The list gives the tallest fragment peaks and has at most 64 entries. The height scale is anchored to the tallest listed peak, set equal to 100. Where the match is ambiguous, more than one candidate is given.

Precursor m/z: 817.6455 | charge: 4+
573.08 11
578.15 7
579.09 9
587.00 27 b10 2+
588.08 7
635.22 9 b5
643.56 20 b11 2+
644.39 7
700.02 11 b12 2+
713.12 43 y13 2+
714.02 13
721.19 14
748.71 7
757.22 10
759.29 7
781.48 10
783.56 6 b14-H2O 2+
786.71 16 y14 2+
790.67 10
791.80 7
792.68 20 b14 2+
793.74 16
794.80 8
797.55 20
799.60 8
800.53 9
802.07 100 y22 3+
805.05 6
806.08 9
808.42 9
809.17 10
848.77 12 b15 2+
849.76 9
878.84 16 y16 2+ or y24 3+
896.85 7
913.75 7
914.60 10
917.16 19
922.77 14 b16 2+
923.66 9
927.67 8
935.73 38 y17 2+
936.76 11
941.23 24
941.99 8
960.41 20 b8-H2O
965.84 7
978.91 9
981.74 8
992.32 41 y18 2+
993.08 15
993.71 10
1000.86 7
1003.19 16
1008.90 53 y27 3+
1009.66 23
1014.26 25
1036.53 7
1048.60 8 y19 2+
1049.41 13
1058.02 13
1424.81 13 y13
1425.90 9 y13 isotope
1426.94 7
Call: PM[Oxidation]FENQTNGHIINALFPQSNAHNIDLMGK 98%
Mods: oxidation on M2 | Elemental formula: C142H219N41O44S2 | Calculated mass: 3266.5601 Da | Precursor error: -2.2 ppm | Intensity explained: 49% | Backbone bonds with an ion: 9 of 28 | Precursor neutral mass: 3266.553 Da

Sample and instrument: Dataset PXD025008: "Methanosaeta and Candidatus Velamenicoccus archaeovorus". Proteins were proteolysed with trypsin. Mass spectrometer LTQ Orbitrap Velos, fragmentation CID. The fragment scans are low resolution (about ±0.5 m/z).